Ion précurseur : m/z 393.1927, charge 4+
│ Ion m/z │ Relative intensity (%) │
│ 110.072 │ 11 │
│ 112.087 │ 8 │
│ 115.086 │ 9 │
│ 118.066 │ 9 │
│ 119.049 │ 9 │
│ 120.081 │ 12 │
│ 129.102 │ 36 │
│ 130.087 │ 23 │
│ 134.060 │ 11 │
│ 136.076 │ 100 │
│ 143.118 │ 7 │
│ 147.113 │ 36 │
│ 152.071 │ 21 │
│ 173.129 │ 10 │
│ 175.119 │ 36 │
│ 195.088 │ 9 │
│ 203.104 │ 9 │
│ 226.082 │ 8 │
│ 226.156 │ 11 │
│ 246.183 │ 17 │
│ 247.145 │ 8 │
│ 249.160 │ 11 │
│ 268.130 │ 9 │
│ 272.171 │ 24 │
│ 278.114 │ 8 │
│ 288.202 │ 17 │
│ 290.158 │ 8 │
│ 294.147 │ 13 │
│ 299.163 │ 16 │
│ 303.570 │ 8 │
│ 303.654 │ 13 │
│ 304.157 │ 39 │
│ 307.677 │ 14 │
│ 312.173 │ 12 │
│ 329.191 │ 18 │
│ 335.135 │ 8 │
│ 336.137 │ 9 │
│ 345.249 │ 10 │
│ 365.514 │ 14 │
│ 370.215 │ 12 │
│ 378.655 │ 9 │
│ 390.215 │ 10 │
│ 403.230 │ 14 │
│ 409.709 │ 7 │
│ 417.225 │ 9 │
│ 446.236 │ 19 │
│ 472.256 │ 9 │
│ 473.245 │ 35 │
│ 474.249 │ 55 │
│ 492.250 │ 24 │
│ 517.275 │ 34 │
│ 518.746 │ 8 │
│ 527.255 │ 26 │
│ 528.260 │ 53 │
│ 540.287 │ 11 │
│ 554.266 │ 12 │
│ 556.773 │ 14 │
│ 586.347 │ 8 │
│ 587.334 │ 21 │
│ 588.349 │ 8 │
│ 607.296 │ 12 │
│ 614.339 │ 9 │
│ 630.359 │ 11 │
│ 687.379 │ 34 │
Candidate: ENITEDEAKEVHR (0.90)
Modifications: none | Chemical formula: C64H104N20O26 | Calculated mass: 1568.7431 Da | Precursor error: -0.9 ppm | Stretches of unproven order: E1-I3, A8-K9, E10-H12
Assigned peaks: imm. H = 110.072; imm. R-NH3 = 112.087; y1 = 175.119; b2-H2O = 226.082; y6+++ = 247.145; y7+++ = 290.158; y6++ = 370.215; y8++ = 492.250; y4 = 540.287; y9++ = 556.773; y10++ = 607.296
Likely also present: VGLAEAAR (2+, m/z 393.73): y4 = 446.236; y5 = 517.275; y6 = 630.359; y7 = 687.379

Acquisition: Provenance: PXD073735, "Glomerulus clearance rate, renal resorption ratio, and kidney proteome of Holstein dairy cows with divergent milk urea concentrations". Biological source: Bos taurus. Experimental condition: strain: German Holstein; material: kidney cortex and medulla; medium: total mixed ration, 15% crude protein. The digestion used trypsin. Spectra from Q Exactive HF.